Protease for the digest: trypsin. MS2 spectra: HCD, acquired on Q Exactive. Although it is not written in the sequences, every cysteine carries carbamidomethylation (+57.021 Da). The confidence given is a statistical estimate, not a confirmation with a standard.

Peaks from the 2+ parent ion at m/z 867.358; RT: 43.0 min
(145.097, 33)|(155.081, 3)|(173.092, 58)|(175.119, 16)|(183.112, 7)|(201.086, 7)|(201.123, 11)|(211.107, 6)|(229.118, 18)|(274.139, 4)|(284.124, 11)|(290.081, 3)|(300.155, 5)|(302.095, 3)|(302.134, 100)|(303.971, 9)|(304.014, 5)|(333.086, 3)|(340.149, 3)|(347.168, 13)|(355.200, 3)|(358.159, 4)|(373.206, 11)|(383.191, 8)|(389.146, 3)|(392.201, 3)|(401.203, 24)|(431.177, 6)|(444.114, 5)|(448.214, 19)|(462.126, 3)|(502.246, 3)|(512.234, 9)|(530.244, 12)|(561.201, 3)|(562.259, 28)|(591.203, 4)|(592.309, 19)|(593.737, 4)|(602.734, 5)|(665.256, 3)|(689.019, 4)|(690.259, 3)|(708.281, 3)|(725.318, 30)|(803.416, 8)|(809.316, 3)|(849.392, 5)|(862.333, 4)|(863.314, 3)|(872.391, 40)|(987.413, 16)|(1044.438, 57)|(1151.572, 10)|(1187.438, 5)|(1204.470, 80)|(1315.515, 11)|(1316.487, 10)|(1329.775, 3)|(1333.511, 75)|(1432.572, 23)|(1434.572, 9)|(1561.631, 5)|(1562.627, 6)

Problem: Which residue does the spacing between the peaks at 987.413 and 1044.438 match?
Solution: A gap of 57.025 fits glycine (G), residue mass 57.021.

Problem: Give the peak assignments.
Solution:
175.119 y1
347.168 y3
448.214 y4
562.259 y5
725.318 y6
872.391 y7
987.413 y8
1044.438 y9
1204.470 y10
602.734 y10²⁺
1333.511 y11
1432.572 y12
1561.631 y13
173.092 b2
302.134 b3
401.203 b4
530.244 b5
862.333 b8
1187.438 y10-NH3
593.737 y10-H2O²⁺
1315.515 y11-H2O
1316.487 y11-NH3
155.081 b2-H2O
284.124 b3-H2O
383.191 b4-H2O
512.234 b5-H2O
145.097 a2
274.139 a3
373.206 a4
201.086 internal AE
201.123 internal EV-CO
211.107 internal EV-H2O
229.118 internal EV
290.081 internal EC
300.155 internal AEV
333.086 internal CGD
340.149 internal EVE-H2O
358.159 internal EVE
389.146 internal VEC
462.126 internal ECGD
1562.627 y13 iso1

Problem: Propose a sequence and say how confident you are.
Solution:
* TAEVECGDFYNTGDR, probability 0.99

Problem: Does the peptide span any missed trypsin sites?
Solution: No site was missed.

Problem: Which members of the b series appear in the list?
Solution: b2, b3, b4, b5 and b8.

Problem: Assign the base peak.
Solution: It is b3 at m/z 302.134: the first 3 residues (TAE), charge 1+.

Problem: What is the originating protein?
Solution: Acyl-coenzyme A synthetase ACSM1, mitochondrial (ACSM1, Q9BEA2), residues 439 to 453.